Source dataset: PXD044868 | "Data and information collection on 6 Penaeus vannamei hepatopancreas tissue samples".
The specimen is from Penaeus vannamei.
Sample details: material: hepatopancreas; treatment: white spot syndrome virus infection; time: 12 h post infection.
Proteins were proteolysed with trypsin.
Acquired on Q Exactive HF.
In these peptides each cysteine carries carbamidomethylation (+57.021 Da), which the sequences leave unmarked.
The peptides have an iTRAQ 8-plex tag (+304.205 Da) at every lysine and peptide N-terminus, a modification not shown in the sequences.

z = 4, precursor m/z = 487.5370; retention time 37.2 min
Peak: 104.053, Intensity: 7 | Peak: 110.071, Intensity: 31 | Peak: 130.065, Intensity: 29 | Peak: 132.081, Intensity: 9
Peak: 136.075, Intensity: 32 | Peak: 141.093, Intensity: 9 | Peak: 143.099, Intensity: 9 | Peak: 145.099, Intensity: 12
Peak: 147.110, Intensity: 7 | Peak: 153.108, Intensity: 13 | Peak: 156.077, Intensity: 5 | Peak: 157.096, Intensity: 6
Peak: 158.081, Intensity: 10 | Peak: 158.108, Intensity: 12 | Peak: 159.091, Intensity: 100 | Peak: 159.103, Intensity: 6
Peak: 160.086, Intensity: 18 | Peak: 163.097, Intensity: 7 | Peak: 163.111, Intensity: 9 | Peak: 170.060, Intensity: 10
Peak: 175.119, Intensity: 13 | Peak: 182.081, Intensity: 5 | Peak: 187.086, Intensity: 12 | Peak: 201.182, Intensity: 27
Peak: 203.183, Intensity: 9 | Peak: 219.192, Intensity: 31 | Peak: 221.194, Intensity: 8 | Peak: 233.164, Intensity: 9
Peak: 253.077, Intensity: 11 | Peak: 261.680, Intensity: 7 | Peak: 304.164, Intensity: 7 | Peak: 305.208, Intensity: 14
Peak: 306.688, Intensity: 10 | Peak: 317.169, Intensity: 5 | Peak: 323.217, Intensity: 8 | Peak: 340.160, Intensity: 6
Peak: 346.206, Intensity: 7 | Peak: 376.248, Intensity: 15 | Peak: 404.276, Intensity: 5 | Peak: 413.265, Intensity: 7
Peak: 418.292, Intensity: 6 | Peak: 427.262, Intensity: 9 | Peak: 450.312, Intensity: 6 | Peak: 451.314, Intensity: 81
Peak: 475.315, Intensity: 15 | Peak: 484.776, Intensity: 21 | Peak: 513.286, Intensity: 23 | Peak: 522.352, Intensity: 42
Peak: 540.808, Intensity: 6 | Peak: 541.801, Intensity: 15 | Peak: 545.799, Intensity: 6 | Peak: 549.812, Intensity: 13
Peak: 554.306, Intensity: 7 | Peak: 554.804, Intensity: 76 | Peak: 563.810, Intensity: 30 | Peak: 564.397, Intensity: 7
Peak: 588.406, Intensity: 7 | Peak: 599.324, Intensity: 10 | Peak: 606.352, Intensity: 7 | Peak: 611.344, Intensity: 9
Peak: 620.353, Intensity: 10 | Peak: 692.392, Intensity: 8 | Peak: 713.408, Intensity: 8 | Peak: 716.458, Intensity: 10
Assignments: imm(H) (110.071); imm(W) (159.091); y_2++ (261.680); y_3-NH3++ (346.206); b_1+ (376.248); b_6++ (427.262); y_1+ (451.314); b_2+ (475.315); b_7++ (484.776); b_8++ (513.286); y_2+ (522.352); b_9-H2O++ (554.804); b_9++ (563.810); b_3+ (588.406); b_10-H2O++ (611.344); b_10++ (620.353); b_5+ (716.458)
Candidate peptides:
- AVIAGHDGTLWAK (prob. 99%)
PTMs: only the fixed ones | Formula: C75[13C]14H143N23[15N]2O23 | Theoretical neutral mass: 1946.1199 Da | Mass error: -0.5 ppm | Share of listed intensity explained: 50% | Bonds covered: 11 of 12 | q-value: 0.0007 | Order not shown by the fragments: A4-G5